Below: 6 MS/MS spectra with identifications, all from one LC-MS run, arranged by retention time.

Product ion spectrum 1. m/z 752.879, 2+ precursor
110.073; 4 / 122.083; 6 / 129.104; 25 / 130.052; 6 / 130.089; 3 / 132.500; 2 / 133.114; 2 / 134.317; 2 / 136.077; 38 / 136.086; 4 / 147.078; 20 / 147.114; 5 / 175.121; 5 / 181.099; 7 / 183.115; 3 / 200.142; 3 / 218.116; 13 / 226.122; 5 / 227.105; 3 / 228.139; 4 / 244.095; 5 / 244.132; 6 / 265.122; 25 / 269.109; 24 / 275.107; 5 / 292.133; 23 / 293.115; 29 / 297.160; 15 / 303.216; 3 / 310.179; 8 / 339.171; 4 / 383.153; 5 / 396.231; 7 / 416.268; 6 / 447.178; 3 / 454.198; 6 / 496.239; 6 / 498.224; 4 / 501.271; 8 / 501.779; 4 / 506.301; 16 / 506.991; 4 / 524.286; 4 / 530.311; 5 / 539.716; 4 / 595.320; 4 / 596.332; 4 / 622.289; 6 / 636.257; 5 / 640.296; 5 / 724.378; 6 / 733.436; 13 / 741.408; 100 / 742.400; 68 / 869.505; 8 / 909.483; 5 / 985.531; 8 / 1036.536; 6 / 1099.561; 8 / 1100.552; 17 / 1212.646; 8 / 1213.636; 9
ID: YQ[+0.9840]IDDKPNNQIR
How sure: 98%
Annotation:
110.073; 4 (none) / 122.083; 6 (none) / 129.104; 25 (none) / 130.052; 6 (none) / 130.089; 3 (none) / 132.500; 2 (none) / 133.114; 2 (none) / 134.317; 2 (none) / 136.077; 38 (Imm-Y) / 136.086; 4 (none) / 147.078; 20 (none) / 147.114; 5 (none) / 175.121; 5 (y1) / 181.099; 7 (none) / 183.115; 3 (none) / 200.142; 3 (none) / 218.116; 13 (none) / 226.122; 5 (none) / 227.105; 3 (none) / 228.139; 4 (none) / 244.095; 5 (none) / 244.132; 6 (none) / 265.122; 25 (a2) / 269.109; 24 (none) / 275.107; 5 (b2-H2O) / 292.133; 23 (none) / 293.115; 29 (b2) / 297.160; 15 (none) / 303.216; 3 (none) / 310.179; 8 (none) / 339.171; 4 (none) / 383.153; 5 (none) / 396.231; 7 (none) / 416.268; 6 (y3) / 447.178; 3 (none) / 454.198; 6 (none) / 496.239; 6 (none) / 498.224; 4 (none) / 501.271; 8 (none) / 501.779; 4 (none) / 506.301; 16 (none) / 506.991; 4 (none) / 524.286; 4 (none) / 530.311; 5 (y4) / 539.716; 4 (none) / 595.320; 4 (none) / 596.332; 4 (none) / 622.289; 6 (none) / 636.257; 5 (b5) / 640.296; 5 (none) / 724.378; 6 (y6-NH3) / 733.436; 13 (none) / 741.408; 100 (y6) / 742.400; 68 (none) / 869.505; 8 (y7) / 909.483; 5 (none) / 985.531; 8 (none) / 1036.536; 6 (none) / 1099.561; 8 (y9) / 1100.552; 17 (none) / 1212.646; 8 (y10) / 1213.636; 9 (none)

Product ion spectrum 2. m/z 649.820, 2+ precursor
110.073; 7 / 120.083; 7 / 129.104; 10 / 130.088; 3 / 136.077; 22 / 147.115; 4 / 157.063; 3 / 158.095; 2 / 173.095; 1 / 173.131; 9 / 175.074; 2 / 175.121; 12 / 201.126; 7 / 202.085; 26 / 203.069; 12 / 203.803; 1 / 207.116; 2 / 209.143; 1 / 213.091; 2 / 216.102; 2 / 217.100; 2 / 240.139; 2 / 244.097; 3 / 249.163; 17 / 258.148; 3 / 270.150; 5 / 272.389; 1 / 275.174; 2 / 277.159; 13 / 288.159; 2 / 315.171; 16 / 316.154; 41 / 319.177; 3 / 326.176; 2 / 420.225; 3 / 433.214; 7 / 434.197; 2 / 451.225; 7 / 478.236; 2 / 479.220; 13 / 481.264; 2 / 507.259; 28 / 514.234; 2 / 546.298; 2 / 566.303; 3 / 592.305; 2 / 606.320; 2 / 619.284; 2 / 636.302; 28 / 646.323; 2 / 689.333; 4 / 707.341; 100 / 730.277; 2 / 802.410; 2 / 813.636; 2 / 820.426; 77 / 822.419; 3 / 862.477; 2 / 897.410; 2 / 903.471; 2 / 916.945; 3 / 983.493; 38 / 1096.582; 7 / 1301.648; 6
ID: SN[+0.9840]LYIAESTSGR
How sure: 99%
Annotation:
110.073; 7 (none) / 120.083; 7 (none) / 129.104; 10 (none) / 130.088; 3 (none) / 136.077; 22 (Imm-Y) / 147.115; 4 (none) / 157.063; 3 (none) / 158.095; 2 (y1-NH3) / 173.095; 1 (none) / 173.131; 9 (none) / 175.074; 2 (a2) / 175.121; 12 (y1) / 201.126; 7 (none) / 202.085; 26 (none) / 203.069; 12 (b2) / 203.803; 1 (none) / 207.116; 2 (none) / 209.143; 1 (none) / 213.091; 2 (none) / 216.102; 2 (none) / 217.100; 2 (none) / 240.139; 2 (none) / 244.097; 3 (none) / 249.163; 17 (internal-LY-CO) / 258.148; 3 (none) / 270.150; 5 (none) / 272.389; 1 (none) / 275.174; 2 (none) / 277.159; 13 (internal-LY) / 288.159; 2 (a3) / 315.171; 16 (none) / 316.154; 41 (b3) / 319.177; 3 (y3) / 326.176; 2 (none) / 420.225; 3 (y4) / 433.214; 7 (none) / 434.197; 2 (none) / 451.225; 7 (a4) / 478.236; 2 (none) / 479.220; 13 (b4) / 481.264; 2 (none) / 507.259; 28 (y5) / 514.234; 2 (none) / 546.298; 2 (none) / 566.303; 3 (none) / 592.305; 2 (b5) / 606.320; 2 (none) / 619.284; 2 (none) / 636.302; 28 (y6) / 646.323; 2 (b6-NH3) / 689.333; 4 (y7-H2O) / 707.341; 100 (y7) / 730.277; 2 (none) / 802.410; 2 (y8-H2O) / 813.636; 2 (none) / 820.426; 77 (y8) / 822.419; 3 (none) / 862.477; 2 (none) / 897.410; 2 (none) / 903.471; 2 (none) / 916.945; 3 (none) / 983.493; 38 (y9) / 1096.582; 7 (y10) / 1301.648; 6 (none)

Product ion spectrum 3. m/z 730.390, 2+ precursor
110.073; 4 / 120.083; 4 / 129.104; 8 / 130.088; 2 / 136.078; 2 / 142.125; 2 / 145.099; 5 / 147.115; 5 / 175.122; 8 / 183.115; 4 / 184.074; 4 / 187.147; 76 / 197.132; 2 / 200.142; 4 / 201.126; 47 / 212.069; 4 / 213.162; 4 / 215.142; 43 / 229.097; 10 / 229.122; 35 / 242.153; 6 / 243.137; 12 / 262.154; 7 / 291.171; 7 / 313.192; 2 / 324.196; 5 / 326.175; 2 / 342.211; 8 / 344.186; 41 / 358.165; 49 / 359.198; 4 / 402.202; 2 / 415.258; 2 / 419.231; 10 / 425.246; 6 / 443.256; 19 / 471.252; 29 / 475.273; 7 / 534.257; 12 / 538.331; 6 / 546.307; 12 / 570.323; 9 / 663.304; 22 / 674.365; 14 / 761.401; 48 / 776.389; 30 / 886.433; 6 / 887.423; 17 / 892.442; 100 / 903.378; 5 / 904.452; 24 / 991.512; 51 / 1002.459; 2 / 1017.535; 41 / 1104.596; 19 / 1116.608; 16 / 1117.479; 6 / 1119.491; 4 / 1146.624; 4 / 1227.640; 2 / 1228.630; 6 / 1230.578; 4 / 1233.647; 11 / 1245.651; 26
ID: TIEVLQLQ[+0.9840]DQGSK
How sure: 99%
Annotation:
110.073; 4 (none) / 120.083; 4 (none) / 129.104; 8 (y1-H2O) / 130.088; 2 (y1-NH3) / 136.078; 2 (none) / 142.125; 2 (none) / 145.099; 5 (none) / 147.115; 5 (y1) / 175.122; 8 (none) / 183.115; 4 (none) / 184.074; 4 (none) / 187.147; 76 (a2) / 197.132; 2 (b2-H2O) / 200.142; 4 (none) / 201.126; 47 (internal-EV-CO) / 212.069; 4 (none) / 213.162; 4 (internal-VL) / 215.142; 43 (b2) / 229.097; 10 (none) / 229.122; 35 (internal-EV) / 242.153; 6 (internal-LQ) / 243.137; 12 (internal-IE) / 262.154; 7 (none) / 291.171; 7 (y3) / 313.192; 2 (none) / 324.196; 5 (none) / 326.175; 2 (b3-H2O) / 342.211; 8 (none) / 344.186; 41 (b3) / 358.165; 49 (internal-LQ[+0.9840]D) / 359.198; 4 (none) / 402.202; 2 (y4-NH3) / 415.258; 2 (a4) / 419.231; 10 (y4) / 425.246; 6 (b4-H2O) / 443.256; 19 (b4) / 471.252; 29 (none) / 475.273; 7 (none) / 534.257; 12 (y5) / 538.331; 6 (b5-H2O) / 546.307; 12 (none) / 570.323; 9 (none) / 663.304; 22 (y6) / 674.365; 14 (none) / 761.401; 48 (none) / 776.389; 30 (y7) / 886.433; 6 (y8-H2O) / 887.423; 17 (y8-NH3) / 892.442; 100 (none) / 903.378; 5 (none) / 904.452; 24 (y8) / 991.512; 51 (none) / 1002.459; 2 (none) / 1017.535; 41 (y9) / 1104.596; 19 (none) / 1116.608; 16 (y10) / 1117.479; 6 (none) / 1119.491; 4 (none) / 1146.624; 4 (none) / 1227.640; 2 (y11-H2O) / 1228.630; 6 (y11-NH3) / 1230.578; 4 (none) / 1233.647; 11 (none) / 1245.651; 26 (y11)

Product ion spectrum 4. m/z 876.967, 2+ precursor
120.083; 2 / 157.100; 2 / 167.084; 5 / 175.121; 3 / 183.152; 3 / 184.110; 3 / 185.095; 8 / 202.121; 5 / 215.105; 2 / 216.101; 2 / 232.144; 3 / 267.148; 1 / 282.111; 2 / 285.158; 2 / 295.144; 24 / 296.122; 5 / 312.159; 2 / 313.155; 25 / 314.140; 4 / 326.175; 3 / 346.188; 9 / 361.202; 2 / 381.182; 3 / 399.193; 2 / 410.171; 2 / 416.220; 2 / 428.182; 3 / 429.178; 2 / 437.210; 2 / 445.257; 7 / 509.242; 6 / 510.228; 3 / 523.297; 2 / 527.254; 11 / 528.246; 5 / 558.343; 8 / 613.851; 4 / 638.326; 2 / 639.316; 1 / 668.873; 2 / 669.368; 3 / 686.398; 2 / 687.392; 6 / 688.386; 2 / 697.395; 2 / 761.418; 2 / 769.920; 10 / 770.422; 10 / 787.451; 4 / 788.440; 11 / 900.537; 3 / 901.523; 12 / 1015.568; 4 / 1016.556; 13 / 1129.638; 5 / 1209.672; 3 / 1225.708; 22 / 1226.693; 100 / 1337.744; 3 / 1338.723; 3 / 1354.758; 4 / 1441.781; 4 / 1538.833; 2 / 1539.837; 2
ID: VDPSQPIDLTQ[+0.9840]LVNGR
How sure: 99%
Annotation:
120.083; 2 (none) / 157.100; 2 (internal-PS-CO) / 167.084; 5 (internal-PS-H2O) / 175.121; 3 (y1) / 183.152; 3 (none) / 184.110; 3 (none) / 185.095; 8 (internal-PS) / 202.121; 5 (none) / 215.105; 2 (b2) / 216.101; 2 (internal-SQ) / 232.144; 3 (y2) / 267.148; 1 (none) / 282.111; 2 (none) / 285.158; 2 (none) / 295.144; 24 (internal-PSQ-H2O) / 296.122; 5 (none) / 312.159; 2 (b3) / 313.155; 25 (internal-PSQ) / 314.140; 4 (none) / 326.175; 3 (internal-PID) / 346.188; 9 (y3) / 361.202; 2 (none) / 381.182; 3 (b4-H2O) / 399.193; 2 (b4) / 410.171; 2 (none) / 416.220; 2 (none) / 428.182; 3 (internal-DPSQ) / 429.178; 2 (none) / 437.210; 2 (none) / 445.257; 7 (y4) / 509.242; 6 (b5-H2O) / 510.228; 3 (b5-NH3) / 523.297; 2 (internal-PSQPI) / 527.254; 11 (b5) / 528.246; 5 (none) / 558.343; 8 (y5) / 613.851; 4 (y11(2+)) / 638.326; 2 (internal-PSQPID) / 639.316; 1 (none) / 668.873; 2 (y12-H2O(2+)) / 669.368; 3 (y12-NH3(2+)) / 686.398; 2 (none) / 687.392; 6 (y6) / 688.386; 2 (none) / 697.395; 2 (none) / 761.418; 2 (y14-NH3(2+)) / 769.920; 10 (y14(2+)) / 770.422; 10 (y7-H2O) / 787.451; 4 (none) / 788.440; 11 (y7) / 900.537; 3 (none) / 901.523; 12 (y8) / 1015.568; 4 (none) / 1016.556; 13 (y9) / 1129.638; 5 (y10) / 1209.672; 3 (y11-NH3) / 1225.708; 22 (none) / 1226.693; 100 (y11) / 1337.744; 3 (none) / 1338.723; 3 (none) / 1354.758; 4 (y12) / 1441.781; 4 (y13) / 1538.833; 2 (y14) / 1539.837; 2 (y14 isotope)

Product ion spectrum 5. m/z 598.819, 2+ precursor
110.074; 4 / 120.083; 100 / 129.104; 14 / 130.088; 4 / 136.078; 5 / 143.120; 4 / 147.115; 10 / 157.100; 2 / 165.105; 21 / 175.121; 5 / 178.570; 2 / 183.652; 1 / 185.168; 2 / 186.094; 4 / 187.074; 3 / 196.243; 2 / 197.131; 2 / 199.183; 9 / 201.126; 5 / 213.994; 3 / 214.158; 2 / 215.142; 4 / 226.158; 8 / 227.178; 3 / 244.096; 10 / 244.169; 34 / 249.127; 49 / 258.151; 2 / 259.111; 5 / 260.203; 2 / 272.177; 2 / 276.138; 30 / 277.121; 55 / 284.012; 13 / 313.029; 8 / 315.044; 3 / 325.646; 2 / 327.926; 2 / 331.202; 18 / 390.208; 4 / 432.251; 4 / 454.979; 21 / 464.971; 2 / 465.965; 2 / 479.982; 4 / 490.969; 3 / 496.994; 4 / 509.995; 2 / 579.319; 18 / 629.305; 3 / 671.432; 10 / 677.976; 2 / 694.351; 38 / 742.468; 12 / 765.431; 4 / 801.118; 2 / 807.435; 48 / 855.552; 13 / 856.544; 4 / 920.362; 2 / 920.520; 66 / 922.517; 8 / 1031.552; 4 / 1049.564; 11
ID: FQ[+0.9840]ILDFTSPK
How sure: 99%
Annotation:
110.074; 4 (none) / 120.083; 100 (Imm-F) / 129.104; 14 (y1-H2O) / 130.088; 4 (y1-NH3) / 136.078; 5 (none) / 143.120; 4 (none) / 147.115; 10 (y1) / 157.100; 2 (none) / 165.105; 21 (none) / 175.121; 5 (none) / 178.570; 2 (none) / 183.652; 1 (none) / 185.168; 2 (none) / 186.094; 4 (none) / 187.074; 3 (none) / 196.243; 2 (none) / 197.131; 2 (none) / 199.183; 9 (internal-IL-CO) / 201.126; 5 (none) / 213.994; 3 (none) / 214.158; 2 (none) / 215.142; 4 (none) / 226.158; 8 (y2-H2O) / 227.178; 3 (internal-IL) / 244.096; 10 (none) / 244.169; 34 (y2) / 249.127; 49 (a2) / 258.151; 2 (none) / 259.111; 5 (b2-H2O) / 260.203; 2 (none) / 272.177; 2 (none) / 276.138; 30 (none) / 277.121; 55 (b2) / 284.012; 13 (none) / 313.029; 8 (none) / 315.044; 3 (none) / 325.646; 2 (none) / 327.926; 2 (none) / 331.202; 18 (y3) / 390.208; 4 (b3) / 432.251; 4 (y4) / 454.979; 21 (none) / 464.971; 2 (none) / 465.965; 2 (none) / 479.982; 4 (none) / 490.969; 3 (none) / 496.994; 4 (none) / 509.995; 2 (none) / 579.319; 18 (y5) / 629.305; 3 (none) / 671.432; 10 (none) / 677.976; 2 (none) / 694.351; 38 (y6) / 742.468; 12 (none) / 765.431; 4 (none) / 801.118; 2 (none) / 807.435; 48 (y7) / 855.552; 13 (none) / 856.544; 4 (none) / 920.362; 2 (none) / 920.520; 66 (y8) / 922.517; 8 (none) / 1031.552; 4 (y9-H2O) / 1049.564; 11 (y9)

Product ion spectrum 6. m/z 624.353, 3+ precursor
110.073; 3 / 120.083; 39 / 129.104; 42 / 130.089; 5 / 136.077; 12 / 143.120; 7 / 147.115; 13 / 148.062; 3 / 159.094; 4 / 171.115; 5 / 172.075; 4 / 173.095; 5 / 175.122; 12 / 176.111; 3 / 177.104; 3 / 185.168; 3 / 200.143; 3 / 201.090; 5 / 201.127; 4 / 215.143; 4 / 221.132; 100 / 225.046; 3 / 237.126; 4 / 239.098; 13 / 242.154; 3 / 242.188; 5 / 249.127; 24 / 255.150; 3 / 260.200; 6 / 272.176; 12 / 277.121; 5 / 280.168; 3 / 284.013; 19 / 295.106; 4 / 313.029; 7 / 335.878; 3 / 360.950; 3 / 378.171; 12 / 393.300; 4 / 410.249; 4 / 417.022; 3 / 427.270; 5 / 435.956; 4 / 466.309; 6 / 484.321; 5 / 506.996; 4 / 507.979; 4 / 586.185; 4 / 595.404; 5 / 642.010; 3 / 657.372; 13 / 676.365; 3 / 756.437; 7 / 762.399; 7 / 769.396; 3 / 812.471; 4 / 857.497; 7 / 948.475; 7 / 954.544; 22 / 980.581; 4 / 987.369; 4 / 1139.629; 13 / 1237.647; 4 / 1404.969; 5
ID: TFEIKIGQPTVSYFLK
How sure: 99%
Annotation:
110.073; 3 (none) / 120.083; 39 (Imm-F) / 129.104; 42 (y1-H2O) / 130.089; 5 (y1-NH3) / 136.077; 12 (Imm-Y) / 143.120; 7 (internal-IG-CO) / 147.115; 13 (y1) / 148.062; 3 (none) / 159.094; 4 (none) / 171.115; 5 (internal-IG) / 172.075; 4 (none) / 173.095; 5 (none) / 175.122; 12 (none) / 176.111; 3 (none) / 177.104; 3 (none) / 185.168; 3 (none) / 200.143; 3 (none) / 201.090; 5 (none) / 201.127; 4 (internal-TV) / 215.143; 4 (none) / 221.132; 100 (a2) / 225.046; 3 (none) / 237.126; 4 (none) / 239.098; 13 (none) / 242.154; 3 (none) / 242.188; 5 (y2-H2O) / 249.127; 24 (b2) / 255.150; 3 (none) / 260.200; 6 (y2) / 272.176; 12 (none) / 277.121; 5 (internal-FE) / 280.168; 3 (none) / 284.013; 19 (none) / 295.106; 4 (none) / 313.029; 7 (none) / 335.878; 3 (none) / 360.950; 3 (none) / 378.171; 12 (b3) / 393.300; 4 (none) / 410.249; 4 (none) / 417.022; 3 (none) / 427.270; 5 (internal-KIGQ) / 435.956; 4 (none) / 466.309; 6 (none) / 484.321; 5 (internal-EIKI) / 506.996; 4 (none) / 507.979; 4 (none) / 586.185; 4 (none) / 595.404; 5 (none) / 642.010; 3 (none) / 657.372; 13 (y5) / 676.365; 3 (none) / 756.437; 7 (y6) / 762.399; 7 (none) / 769.396; 3 (none) / 812.471; 4 (none) / 857.497; 7 (y7) / 948.475; 7 (none) / 954.544; 22 (y8) / 980.581; 4 (none) / 987.369; 4 (none) / 1139.629; 13 (y10) / 1237.647; 4 (none) / 1404.969; 5 (none)

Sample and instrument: Source organism: Homo sapiens. Digestion of the proteins employed trypsin. Spectra were acquired by HCD fragmentation.